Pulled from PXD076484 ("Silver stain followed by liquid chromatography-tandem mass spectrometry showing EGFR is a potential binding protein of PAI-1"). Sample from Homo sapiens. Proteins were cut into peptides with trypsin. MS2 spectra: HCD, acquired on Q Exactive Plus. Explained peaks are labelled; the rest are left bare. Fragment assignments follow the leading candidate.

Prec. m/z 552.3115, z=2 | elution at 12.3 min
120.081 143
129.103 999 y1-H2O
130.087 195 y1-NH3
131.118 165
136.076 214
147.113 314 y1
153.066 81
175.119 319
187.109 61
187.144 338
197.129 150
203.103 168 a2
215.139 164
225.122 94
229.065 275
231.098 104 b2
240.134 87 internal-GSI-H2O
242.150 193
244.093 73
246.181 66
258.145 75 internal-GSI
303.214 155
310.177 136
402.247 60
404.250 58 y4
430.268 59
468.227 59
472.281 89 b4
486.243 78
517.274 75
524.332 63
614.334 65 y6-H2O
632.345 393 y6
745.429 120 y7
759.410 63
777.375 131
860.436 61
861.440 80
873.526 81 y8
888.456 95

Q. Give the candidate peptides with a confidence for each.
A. TEKLPMGSIK - 0.99

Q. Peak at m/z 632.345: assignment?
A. At m/z 632.345: y6, corresponding to the last 6 residues (PMGSIK), charge 1+.